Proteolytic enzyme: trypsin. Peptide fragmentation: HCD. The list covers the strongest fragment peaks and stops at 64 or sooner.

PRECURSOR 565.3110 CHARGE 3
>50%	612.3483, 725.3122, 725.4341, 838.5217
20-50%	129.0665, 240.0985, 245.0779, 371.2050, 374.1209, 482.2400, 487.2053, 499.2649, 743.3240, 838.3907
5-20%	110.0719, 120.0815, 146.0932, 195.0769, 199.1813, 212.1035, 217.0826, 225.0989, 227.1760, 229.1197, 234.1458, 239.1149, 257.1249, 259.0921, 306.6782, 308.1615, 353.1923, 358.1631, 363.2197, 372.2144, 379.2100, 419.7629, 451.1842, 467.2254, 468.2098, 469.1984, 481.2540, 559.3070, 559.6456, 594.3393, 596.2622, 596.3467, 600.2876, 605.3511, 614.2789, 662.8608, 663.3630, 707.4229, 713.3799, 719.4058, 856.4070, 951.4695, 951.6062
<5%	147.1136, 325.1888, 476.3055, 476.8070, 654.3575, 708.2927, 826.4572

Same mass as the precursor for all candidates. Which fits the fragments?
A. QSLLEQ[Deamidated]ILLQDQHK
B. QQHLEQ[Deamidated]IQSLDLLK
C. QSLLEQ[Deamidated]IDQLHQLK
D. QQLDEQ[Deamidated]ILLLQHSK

The answer is D. b and y ions matched: 1 for A, 4 for B, 1 for C and 19 for D.

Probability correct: 0.99
Explained peaks: 110.0719 [H immonium], 147.1136 [y1], 199.1813 [internal-IL-CO], 217.0826 [internal-DE-CO], 225.0989 [internal-HS], 227.1760 [internal-IL], 229.1197 [internal-LD], 234.1458 [y2], 239.1149 [b2-H2O], 240.0985 [b2-NH3], 245.0779 [internal-DE], 257.1249 [b2], 259.0921 [internal-EQ[Deamidated]], 306.6782 [y5²⁺], 353.1923 [y3-H2O], 358.1631 [internal-LDE], 363.2197 [y6²⁺], 371.2050 [y3], 374.1209 [internal-DEQ[Deamidated]], 379.2100 [internal-LQH], 419.7629 [y7²⁺], 467.2254 [b4-H2O], 468.2098 [b4-NH3], 476.3055 [y8²⁺], 476.8070 [y8²⁺ 13C], 481.2540 [y4-H2O], 482.2400 [y4-NH3], 487.2053 [internal-LDEQ[Deamidated]], 499.2649 [y4], 559.3070 [precursor-H2O³⁺], 559.6456 [precursor-H2O³⁺ 13C], 594.3393 [y5-H2O], 596.3467 [y10-H2O²⁺], 605.3511 [y10²⁺], 612.3483 [y5], 614.2789 [b5], 662.8608 [y11²⁺], 663.3630 [y11²⁺ 13C], 707.4229 [y6-H2O], 719.4058 [y12²⁺], 725.3122 [b6-H2O], 725.4341 [y6], 743.3240 [b6], 838.3907 [b7-H2O], 838.5217 [y7], 856.4070 [b7], 951.6062 [y8]